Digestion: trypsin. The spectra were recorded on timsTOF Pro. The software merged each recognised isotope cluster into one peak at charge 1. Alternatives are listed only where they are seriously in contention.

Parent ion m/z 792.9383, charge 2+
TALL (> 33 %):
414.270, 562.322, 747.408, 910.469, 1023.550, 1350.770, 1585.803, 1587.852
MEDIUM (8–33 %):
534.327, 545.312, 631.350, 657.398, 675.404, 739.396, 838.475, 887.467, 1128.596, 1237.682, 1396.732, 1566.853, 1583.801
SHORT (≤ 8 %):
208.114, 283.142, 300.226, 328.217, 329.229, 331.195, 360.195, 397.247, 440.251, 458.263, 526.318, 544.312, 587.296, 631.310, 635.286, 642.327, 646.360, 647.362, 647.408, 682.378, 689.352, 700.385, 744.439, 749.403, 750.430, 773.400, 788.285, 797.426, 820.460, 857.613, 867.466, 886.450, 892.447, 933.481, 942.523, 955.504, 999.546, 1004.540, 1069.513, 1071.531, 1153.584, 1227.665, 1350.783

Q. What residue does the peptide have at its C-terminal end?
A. K (lysine).

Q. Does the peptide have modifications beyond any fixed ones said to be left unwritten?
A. Yes, hydroxyisobutyrylation on K4.

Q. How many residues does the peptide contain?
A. 13 residues long.

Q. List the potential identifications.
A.
* SFLK[hydroxyisobutyryl]LYTTMPVAK | 0.90

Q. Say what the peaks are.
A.
y4-NH3+: 397.247
y4+: 414.270
a4+: 534.327
b4-H2O+: 544.312
y5+: 545.312
b4+: 562.322
y6+: 646.360
a5+: 647.408
b5-H2O+: 657.398
b5+: 675.404
y7+: 747.408
b6-H2O+: 820.460
b6+: 838.475
y8-H2O+: 892.447
y8+: 910.469
y9+: 1023.550
b9-H2O+: 1153.584
y10+: 1237.682
y11+: 1350.770

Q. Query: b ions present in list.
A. b4, b5 and b6.

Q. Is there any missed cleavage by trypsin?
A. The peptide contains none.